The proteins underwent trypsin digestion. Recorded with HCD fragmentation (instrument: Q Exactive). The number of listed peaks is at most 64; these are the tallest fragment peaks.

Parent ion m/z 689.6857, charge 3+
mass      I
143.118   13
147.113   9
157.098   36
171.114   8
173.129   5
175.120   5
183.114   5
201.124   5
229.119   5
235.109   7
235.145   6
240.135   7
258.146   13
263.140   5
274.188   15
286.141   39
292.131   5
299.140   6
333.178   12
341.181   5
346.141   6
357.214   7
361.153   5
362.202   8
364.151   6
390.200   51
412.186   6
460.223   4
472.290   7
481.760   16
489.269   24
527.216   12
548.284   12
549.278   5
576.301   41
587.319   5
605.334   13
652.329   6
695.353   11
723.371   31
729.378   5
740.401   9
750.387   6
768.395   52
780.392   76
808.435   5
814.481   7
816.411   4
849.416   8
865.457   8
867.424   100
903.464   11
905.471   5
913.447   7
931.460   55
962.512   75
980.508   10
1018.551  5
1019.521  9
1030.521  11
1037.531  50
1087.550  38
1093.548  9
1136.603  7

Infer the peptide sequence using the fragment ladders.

The precursor, m/z 689.6857 with charge state 3+, has neutral mass 2066.035 Da.

From a start of water plus a proton (19.018), the y ions read from the C-terminal end:
y1 147.113: +128.095 = K
y? 333.178: +186.065 = a gap, perhaps W, or A + D, or E + G
y? 390.200: +57.022 = G
y? 489.269: +99.069 = V
y? 576.301: +87.032 = S
y? 723.371: +147.070 = F
y? 780.392: +57.021 = G
y? 867.424: +87.032 = S
y? 980.508: +113.084 = L/I
y? 1037.531: +57.023 = G
y? 1136.603: +99.072 = V
Remaining mass between the last y ion and MH+: 930.44 = unidentified residues

b ladder as read from the N-terminus, with a proton (1.007) as the base:
b? 357.214: +356.207 = unidentified residues
b? 605.334: +248.120 = a gap, perhaps F + T
b? 768.395: +163.061 = Y
b? 931.460: +163.065 = Y
b? 1030.521: +99.061 = V
b? 1087.550: +57.029 = G

These steps get as far as <356.207><248.120>YYVGLSGFSVG<186.065>K, leaving the gaps open. Leu and Ile weigh the same, so both are written L.

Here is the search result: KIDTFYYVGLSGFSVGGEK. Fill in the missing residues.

- KID: calculated 356.206, observed 356.207
- TF: calculated 248.116, observed 248.120
- GE: calculated 186.064, observed 186.065
Calculated mass 2066.036 Da; observed 2066.035 Da.

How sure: 0.99
Peak annotations:
143.118 int. GL-CO
147.113 y1
171.114 int. GL
173.129 int. LS-CO
183.114 int. LS-H2O
201.124 int. LS
229.119 int. ID
235.109 int. FS
235.145 int. YV-CO
258.146 y2-H2O
263.140 int. YV
292.131 int. SGF
333.178 y3
346.141 int. DTF-H2O
357.214 b3
364.151 int. DTF
390.200 y4
412.186 int. TFY
489.269 y5
527.216 int. DTFY
576.301 y6
587.319 b5-H2O
605.334 b5
723.371 y7
740.401 a6
750.387 b6-H2O
768.395 b6
780.392 y8
849.416 y9-H2O
867.424 y9
903.464 a7
913.447 y17^2
931.460 b7
980.508 y10
1019.521 y11-H2O
1030.521 b8
1037.531 y11
1087.550 b9
1136.603 y12
Another precursor seems to contribute: GVEMPGLFWGASK, 2+, precursor 689.84. Ions: b2 157.098, b3 286.141, y5 548.284, y6 695.353, y7 808.435, y8 865.457, y9 962.512, y10 1093.548